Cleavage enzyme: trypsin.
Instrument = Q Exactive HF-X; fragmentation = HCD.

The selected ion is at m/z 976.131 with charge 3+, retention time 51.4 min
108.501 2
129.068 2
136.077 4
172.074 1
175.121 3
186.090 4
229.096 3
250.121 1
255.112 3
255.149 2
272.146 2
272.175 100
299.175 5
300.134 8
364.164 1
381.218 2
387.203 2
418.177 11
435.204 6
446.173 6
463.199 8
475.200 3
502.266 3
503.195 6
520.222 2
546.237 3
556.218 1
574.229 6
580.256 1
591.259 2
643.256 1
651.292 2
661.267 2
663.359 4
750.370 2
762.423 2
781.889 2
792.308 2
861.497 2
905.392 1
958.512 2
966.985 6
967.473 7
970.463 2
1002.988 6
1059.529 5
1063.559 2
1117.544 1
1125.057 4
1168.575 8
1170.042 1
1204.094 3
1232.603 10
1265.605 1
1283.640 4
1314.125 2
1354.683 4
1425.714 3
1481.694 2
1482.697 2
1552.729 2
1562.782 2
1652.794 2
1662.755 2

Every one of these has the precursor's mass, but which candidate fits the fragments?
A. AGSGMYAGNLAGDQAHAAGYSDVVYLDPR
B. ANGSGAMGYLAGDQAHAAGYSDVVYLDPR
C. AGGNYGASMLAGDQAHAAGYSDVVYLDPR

C.

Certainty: confident
Matched peaks: y2+ (272.175), y24++ (1232.603), b4+ (300.134), y22++ (1168.575), b5+ (463.199), y18++ (967.473), b7-NH3+ (574.229), y19++ (1002.988), b5-NH3+ (446.173), a5+ (435.204), b6-NH3+ (503.195), y20++ (1059.529), b3+ (186.090), y11+ (1283.640), y5+ (663.359), y21++ (1125.057), immonium Y (136.077), y12+ (1354.683), y23++ (1204.094), y13+ (1425.714), y1+ (175.121), internal-GGN (229.096), y7+ (861.497), b2+ (129.068), b7+ (591.259), y9+ (1063.559), y25++ (1314.125), y2-NH3+ (255.149), b8-NH3+ (661.267), y6+ (762.423), y8-H2O+ (958.512), y14+ (1562.782), b6+ (520.222), precursor-NH3+++ (970.463), y3+ (387.203), b9-NH3+ (792.308), y14++ (781.889), b10-NH3+ (905.392), internal-GN (172.074)